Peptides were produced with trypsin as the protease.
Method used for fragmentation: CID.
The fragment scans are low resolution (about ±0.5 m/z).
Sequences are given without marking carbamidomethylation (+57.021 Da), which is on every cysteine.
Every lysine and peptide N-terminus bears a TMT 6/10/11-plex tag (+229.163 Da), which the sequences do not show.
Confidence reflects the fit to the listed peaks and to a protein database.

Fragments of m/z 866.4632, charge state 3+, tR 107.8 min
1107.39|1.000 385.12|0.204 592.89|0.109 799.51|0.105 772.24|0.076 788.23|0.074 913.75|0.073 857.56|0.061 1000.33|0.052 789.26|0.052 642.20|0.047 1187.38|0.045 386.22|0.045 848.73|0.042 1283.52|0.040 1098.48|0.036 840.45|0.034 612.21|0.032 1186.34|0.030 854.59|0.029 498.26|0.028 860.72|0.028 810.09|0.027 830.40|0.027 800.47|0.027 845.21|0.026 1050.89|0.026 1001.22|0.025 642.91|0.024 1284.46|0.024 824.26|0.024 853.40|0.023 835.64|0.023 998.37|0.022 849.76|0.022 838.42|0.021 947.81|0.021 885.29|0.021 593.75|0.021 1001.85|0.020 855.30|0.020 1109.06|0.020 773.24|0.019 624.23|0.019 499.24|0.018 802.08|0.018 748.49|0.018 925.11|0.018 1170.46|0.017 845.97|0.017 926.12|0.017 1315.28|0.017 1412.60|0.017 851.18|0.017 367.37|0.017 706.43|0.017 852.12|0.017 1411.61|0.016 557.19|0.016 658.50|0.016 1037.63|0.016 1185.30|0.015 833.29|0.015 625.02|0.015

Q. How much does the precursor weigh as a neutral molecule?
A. 2596.368 Da, obtained as 3 × (m/z − 1.00728).

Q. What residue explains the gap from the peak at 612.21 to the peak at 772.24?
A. Observed difference: 160.03. Matching residue: cysteine (C) with carbamidomethylation. Residue mass: 160.03.

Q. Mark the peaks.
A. {"y3": 385.12, "y4": 498.26, "y5": 612.21, "y6": 772.24, "y8": 1000.33, "y9": 1186.34, "b5": 788.23, "b7": 998.37, "b9^2": 592.89, "b10": 1283.52, "b10^2": 642.20, "b11": 1411.61, "b12^2": 799.51, "b17^2": 1107.39, "y3+i": 386.22, "y6+i": 773.24, "y8+i": 1001.22, "b10+i": 1284.46, "b11+i": 1412.60}

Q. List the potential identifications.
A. TTWGLPIDAVQWDICNLPLR (0.99)

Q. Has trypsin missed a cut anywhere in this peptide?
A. No, none.